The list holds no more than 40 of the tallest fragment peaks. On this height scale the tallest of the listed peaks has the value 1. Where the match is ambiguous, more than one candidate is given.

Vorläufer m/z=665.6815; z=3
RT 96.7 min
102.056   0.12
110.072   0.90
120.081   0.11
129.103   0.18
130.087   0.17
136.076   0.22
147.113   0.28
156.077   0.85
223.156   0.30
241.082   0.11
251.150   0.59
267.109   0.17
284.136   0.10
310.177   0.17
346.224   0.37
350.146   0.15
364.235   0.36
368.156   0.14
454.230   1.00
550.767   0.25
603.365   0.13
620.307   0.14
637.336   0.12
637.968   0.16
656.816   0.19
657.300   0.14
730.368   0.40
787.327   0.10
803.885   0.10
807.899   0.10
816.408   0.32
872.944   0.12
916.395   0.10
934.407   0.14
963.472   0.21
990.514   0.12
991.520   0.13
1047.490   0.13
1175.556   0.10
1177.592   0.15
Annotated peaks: 147.11 = y1+, 310.18 = y2+, 620.31 = y4+, 991.52 = y7+, 1177.59 = y9+, 816.41 = y14++, 872.94 = y15++, 251.15 = b2+, 364.24 = b3+, 603.37 = b6+, 129.10 = y1-H2O+, 130.09 = y1-NH3+, 807.90 = y14-NH3++, 346.22 = b3-H2O+, 223.16 = a2+, 102.06 = E immonium, 110.07 = H immonium, 120.08 = F immonium, 136.08 = Y immonium
Assignment: HLIPAANTGESK[+57.0215]VFYYK
Est. probability: 70%

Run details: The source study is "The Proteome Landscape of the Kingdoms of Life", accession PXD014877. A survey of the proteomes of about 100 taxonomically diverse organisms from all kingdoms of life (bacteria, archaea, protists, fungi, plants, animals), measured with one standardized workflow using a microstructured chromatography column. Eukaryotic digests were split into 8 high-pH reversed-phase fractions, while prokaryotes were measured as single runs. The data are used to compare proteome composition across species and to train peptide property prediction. The sample: organism: Gallus gallus; fraction: high-pH fraction 7. Protease for the digest: trypsin. Recorded with HCD fragmentation (instrument: Q Exactive).